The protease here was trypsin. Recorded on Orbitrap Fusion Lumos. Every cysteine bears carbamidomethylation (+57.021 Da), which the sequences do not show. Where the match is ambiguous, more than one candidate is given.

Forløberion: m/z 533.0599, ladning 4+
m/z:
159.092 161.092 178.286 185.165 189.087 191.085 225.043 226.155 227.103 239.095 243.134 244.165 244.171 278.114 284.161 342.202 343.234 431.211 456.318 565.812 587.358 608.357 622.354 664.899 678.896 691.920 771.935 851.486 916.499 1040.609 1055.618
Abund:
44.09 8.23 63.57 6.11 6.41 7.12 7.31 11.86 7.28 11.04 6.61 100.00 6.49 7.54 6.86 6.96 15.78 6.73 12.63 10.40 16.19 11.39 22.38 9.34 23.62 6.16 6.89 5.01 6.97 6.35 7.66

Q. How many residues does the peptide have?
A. The peptide is 19 residues long.

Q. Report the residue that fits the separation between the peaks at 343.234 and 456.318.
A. The distance between the peaks is 113.084, which fits the residue mass of leucine or isoleucine (L/I), 113.084.

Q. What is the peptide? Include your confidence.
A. TSLKDTTVGRAILWMIVPK [99%]

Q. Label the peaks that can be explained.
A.
244.165: y2
343.234: y3
456.318: y4
587.358: y5
691.920: y12²⁺
189.087: b2
565.812: b11²⁺
622.354: b12²⁺
678.896: b13²⁺
771.935: b14²⁺
226.155: y2-H2O
284.161: b3-H2O
161.092: a2
431.211: int LWM
159.092: imm(W)

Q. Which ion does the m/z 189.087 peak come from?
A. Peak at m/z 189.087, assigned b2: the first 2 residues (TS), charge 1+.

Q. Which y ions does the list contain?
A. y2, y3, y4, y5 and y12.

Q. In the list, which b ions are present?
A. b2, b11, b12, b13 and b14.